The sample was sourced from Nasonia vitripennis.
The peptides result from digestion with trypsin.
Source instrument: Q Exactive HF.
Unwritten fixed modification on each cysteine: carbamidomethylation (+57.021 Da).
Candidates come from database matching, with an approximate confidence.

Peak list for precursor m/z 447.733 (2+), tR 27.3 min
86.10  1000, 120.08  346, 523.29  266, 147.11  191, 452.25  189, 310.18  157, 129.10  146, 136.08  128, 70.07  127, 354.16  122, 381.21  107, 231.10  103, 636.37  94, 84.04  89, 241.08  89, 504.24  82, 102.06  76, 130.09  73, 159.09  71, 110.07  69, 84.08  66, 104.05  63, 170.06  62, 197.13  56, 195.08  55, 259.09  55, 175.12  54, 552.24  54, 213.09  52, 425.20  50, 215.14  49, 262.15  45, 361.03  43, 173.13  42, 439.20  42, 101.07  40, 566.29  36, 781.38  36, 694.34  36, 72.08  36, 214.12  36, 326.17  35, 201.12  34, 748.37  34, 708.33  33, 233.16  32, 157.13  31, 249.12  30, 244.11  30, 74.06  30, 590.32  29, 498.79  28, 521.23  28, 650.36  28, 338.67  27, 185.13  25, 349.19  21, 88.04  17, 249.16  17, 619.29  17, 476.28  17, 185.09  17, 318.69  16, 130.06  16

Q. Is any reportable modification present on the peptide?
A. No, nothing to report.

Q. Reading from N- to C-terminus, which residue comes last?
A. K, that is, lysine.

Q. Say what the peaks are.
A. 147.11 = y1; 310.18 = y2; 381.21 = y3; 452.25 = y4; 523.29 = y5; 262.15 = y5^2+; 636.37 = y6; 318.69 = y6^2+; 259.09 = b2; 129.10 = y1-H2O; 130.09 = y1-NH3; 748.37 = y7-NH3; 241.08 = b2-H2O; 354.16 = b3-H2O; 425.20 = b4-H2O; 102.06 = a1; 231.10 = a2; 157.13 = int. LA-CO; 185.13 = int. LA; 214.12 = int. AAA; 84.04 = E-H2O immonium; 84.08 = K-NH3 immonium; 86.10 = L/I immonium; 136.08 = Y immonium

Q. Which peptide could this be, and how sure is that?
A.
- EELAAAYK: 0.99

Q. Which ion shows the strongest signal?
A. Ion L/I immonium is the peak at m/z 86.10: the immonium ion of leucine or isoleucine.

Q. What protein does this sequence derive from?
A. Paramyosin (100114679, A0A7M7H8N9), residues 466 to 473.

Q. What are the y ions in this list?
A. y1, y2, y3, y4, y5 and y6.